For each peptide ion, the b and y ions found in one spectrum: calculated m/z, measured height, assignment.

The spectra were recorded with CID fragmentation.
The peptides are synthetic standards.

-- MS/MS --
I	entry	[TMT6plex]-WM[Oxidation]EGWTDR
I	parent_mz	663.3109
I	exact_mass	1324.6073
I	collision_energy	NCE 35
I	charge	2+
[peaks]
290.146, 0.04 "y2"
391.194, 0.04 "y3"
416.250, 0.24 "b1"
455.690, 0.01 "y7++"
563.285, 0.08 "b2"
577.273, 0.05 "y4"
634.294, 1.00 "y5"
692.328, 0.47 "b3"
749.349, 0.12 "b4"
763.337, 0.11 "y6"
910.372, 0.14 "y7"
935.428, 0.25 "b5"
1036.476, 0.11 "b6"
1151.503, 0.77 "b7"

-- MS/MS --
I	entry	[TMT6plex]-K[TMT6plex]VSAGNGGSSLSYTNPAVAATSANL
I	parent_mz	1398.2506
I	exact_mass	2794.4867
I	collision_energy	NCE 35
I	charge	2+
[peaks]
576.299, 0.02 "y6"
587.428, 0.09 "b1"
647.336, 0.03 "y7"
686.497, 0.11 "b2"
746.404, 0.02 "y8"
752.430, 0.07 "b12++"
773.529, 0.05 "b3"
833.962, 0.04 "b13++"
844.566, 0.10 "b4"
884.486, 0.10 "b14++"
901.587, 0.04 "b5"
914.494, 0.13 "y10"
941.507, 0.87 "b15++"
990.034, 0.16 "b16++"
1015.630, 0.14 "b6"
1025.552, 0.65 "b17++"
1028.537, 0.02 "y11"
1072.651, 0.07 "b7"
1075.086, 1.00 "b18++"
1110.605, 0.83 "b19++"
1129.585, 0.07 "y12"
1146.123, 0.58 "b20++"
1196.647, 0.30 "b21++"
1216.705, 0.11 "b9"
1240.163, 0.05 "b22++"
1275.682, 0.09 "b23++"
1303.737, 0.14 "b10"
1332.703, 0.52 "b24++"
1379.680, 0.02 "y14"
1416.821, 0.19 "b11"
1503.853, 0.19 "b12"
1666.828, 0.18 "y17"
1723.850, 0.03 "y18"
1767.964, 0.23 "b14"
1780.871, 0.02 "y19"
1882.007, 0.74 "b15"
1951.936, 0.01 "y21"
1979.060, 0.01 "b16"

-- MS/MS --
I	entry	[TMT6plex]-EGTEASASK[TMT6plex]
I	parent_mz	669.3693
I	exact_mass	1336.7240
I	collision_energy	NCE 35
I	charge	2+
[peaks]
346.711, 0.02 "y5++"
359.213, 0.50 "b1"
376.276, 0.38 "y1"
411.232, 0.01 "y6++"
416.234, 0.13 "b2"
463.308, 0.54 "y2"
490.267, 0.04 "y8++"
517.282, 0.30 "b3"
534.345, 0.38 "y3"
621.377, 0.84 "y4"
646.325, 0.96 "b4"
692.414, 1.00 "y5"
717.362, 0.49 "b5"
804.394, 0.37 "b6"
821.457, 0.41 "y6"
875.431, 0.21 "b7"
922.504, 0.20 "y7"
962.463, 0.23 "b8"
979.526, 0.63 "y8"

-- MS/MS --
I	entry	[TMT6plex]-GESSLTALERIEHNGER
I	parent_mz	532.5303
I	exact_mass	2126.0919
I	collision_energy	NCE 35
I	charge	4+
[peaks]
175.119, 0.04 "y1"
247.781, 0.06 "y6+++"
287.192, 0.01 "b1"
304.162, 0.02 "y2"
306.646, 0.03 "y5++"
337.509, 0.09 "y8+++"
361.183, 0.09 "y3"
371.167, 0.02 "y6++"
380.523, 0.03 "y9+++"
416.234, 0.05 "b2"
418.218, 0.08 "y10+++"
427.709, 0.01 "y7++"
441.897, 0.10 "y11+++"
475.226, 0.49 "y4"
503.266, 0.10 "b3"
505.760, 0.14 "y8++"
513.274, 0.17 "y13+++"
542.285, 0.04 "y14+++"
551.632, 0.16 "b13+++"
570.281, 0.31 "y9++"
571.296, 0.10 "y15+++"
589.646, 0.11 "b14+++"
590.298, 0.52 "b4"
608.653, 0.04 "b15+++"
612.285, 0.07 "y5"
614.310, 0.03 "y16+++"
626.823, 0.77 "y10++"
637.351, 0.06 "b10++"
651.667, 0.09 "b16+++"
662.342, 0.78 "y11++"
693.893, 0.04 "b11++"
703.382, 0.32 "b5"
712.866, 1.00 "y12++"
741.327, 0.02 "y6"
758.414, 0.18 "b12++"
769.408, 0.06 "y13++"
804.430, 0.05 "b6"
812.924, 0.02 "y14++"
826.944, 0.03 "b13++"
875.467, 0.04 "b7"

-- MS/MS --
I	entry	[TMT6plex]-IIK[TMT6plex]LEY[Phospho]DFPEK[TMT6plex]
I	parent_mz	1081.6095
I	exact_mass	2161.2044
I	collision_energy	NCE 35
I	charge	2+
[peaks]
343.254, 0.03 "b1"
376.276, 0.28 "y1"
456.338, 0.03 "b2"
505.318, 0.04 "y2"
602.371, 0.24 "y3"
707.393, 0.04 "b7++"
749.440, 1.00 "y4"
780.928, 0.03 "b8++"
813.596, 0.23 "b3"
829.454, 0.04 "b9++"
853.944, 0.09 "y9++"
864.466, 0.05 "y5"
910.486, 0.16 "y10++"
926.680, 0.16 "b4"
1055.723, 0.25 "b5"
1107.496, 0.08 "y6"
1236.539, 0.04 "y7"
1298.753, 0.06 "b6"
1349.623, 0.18 "y8"
1413.780, 0.91 "b7"
1560.848, 0.21 "b8"
1706.881, 0.07 "y9"
1786.943, 0.11 "b10"
1819.965, 0.03 "y10"

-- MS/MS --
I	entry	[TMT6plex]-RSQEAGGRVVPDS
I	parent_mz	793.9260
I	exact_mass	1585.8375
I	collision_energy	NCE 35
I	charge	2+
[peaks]
536.296, 0.03 "b8++"
585.831, 0.02 "b9++"
601.362, 0.01 "b3"
635.365, 0.06 "b10++"
683.891, 0.03 "b11++"
729.389, 0.01 "y7"
730.405, 0.10 "b4"
741.405, 1.00 "b12++"
786.410, 0.02 "y8"
857.448, 0.03 "y9"
858.463, 0.01 "b6"
1201.581, 0.01 "y12"

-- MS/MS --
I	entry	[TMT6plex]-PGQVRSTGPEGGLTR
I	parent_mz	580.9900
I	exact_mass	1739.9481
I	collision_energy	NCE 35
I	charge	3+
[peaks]
175.119, 0.04 "y1"
365.198, 0.08 "y7++"
384.244, 0.15 "b2"
427.756, 0.04 "b6++"
478.280, 0.08 "b7++"
487.749, 1.00 "y10++"
503.294, 0.31 "y5"
506.790, 0.08 "b8++"
512.303, 0.12 "b3"
555.317, 0.08 "b9++"
565.799, 0.15 "y11++"
611.371, 0.08 "b4"
619.838, 0.42 "b10++"
632.336, 0.12 "y6"
648.349, 0.08 "b11++"
676.860, 0.19 "b12++"
707.873, 0.08 "y14++"
729.389, 0.15 "y7"
733.402, 0.31 "b13++"
767.473, 0.12 "b5"
783.925, 0.31 "b14++"
786.410, 0.12 "y8"
887.458, 0.08 "y9"
974.490, 0.08 "y10"

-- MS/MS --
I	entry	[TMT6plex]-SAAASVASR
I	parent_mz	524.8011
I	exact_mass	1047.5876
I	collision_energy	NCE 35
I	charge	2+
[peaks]
175.119, 0.61 "y1"
260.148, 0.02 "y5++"
262.151, 0.07 "y2"
317.202, 0.41 "b1"
331.185, 0.06 "y7++"
333.188, 0.10 "y3"
366.704, 0.36 "y8++"
388.239, 0.34 "b2"
432.257, 0.14 "y4"
459.276, 0.61 "b3"
519.289, 0.29 "y5"
530.314, 0.25 "b4"
590.326, 0.31 "y6"
617.346, 0.90 "b5"
661.363, 0.43 "y7"
716.414, 0.76 "b6"
732.400, 0.78 "y8"
787.451, 1.00 "b7"
874.483, 0.75 "b8"